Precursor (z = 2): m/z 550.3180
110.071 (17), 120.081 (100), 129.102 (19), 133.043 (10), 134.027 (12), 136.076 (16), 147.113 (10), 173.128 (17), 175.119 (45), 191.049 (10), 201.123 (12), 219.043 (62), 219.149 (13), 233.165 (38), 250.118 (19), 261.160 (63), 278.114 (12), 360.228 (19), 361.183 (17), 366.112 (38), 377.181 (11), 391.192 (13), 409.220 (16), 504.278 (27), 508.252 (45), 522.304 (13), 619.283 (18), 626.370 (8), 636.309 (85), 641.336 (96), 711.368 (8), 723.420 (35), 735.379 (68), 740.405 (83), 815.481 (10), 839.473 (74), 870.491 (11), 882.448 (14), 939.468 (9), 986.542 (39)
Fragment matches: 175.119 (y1 +R) | 391.192 (y3 +SE) | 504.278 (y4 +L) | 641.336 (y5 +H) | 740.405 (y6 +V) | 839.473 (y7 +V) | 986.542 (y8 +F) | 261.160 (b2 +LF) | 360.228 (b3 +V) | 233.165 (a2) | 173.128 (internal LS-CO) | 201.123 (internal LS) | 110.071 (Imm-H) | 120.081 (Imm-F)
Possible peptides:
1. LFVVHLSER, probability 99%
Modified residues: none; Formula: C51H82N14O13; Theoretical neutral mass: 1098.6186 Da; Error: +2.6 ppm; Cleavages seen: 7 of 8; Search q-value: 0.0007; Order taken from the database: S7-E8

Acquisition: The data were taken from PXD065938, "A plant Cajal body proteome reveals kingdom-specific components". Sample species: Nicotiana benthamiana. Sample details: material: leaf nuclear fractions and isolated Cajal bodies; extract: fluorescence-activated sorted nuclei and particles, crosslink reversed; method: label-free, Orbitrap Exploris 480, top20 HCD; pooled peak list. Cleaved with trypsin. These are deconvoluted peaks, so an ion of higher charge, the precursor included, can appear at its 1+ m/z.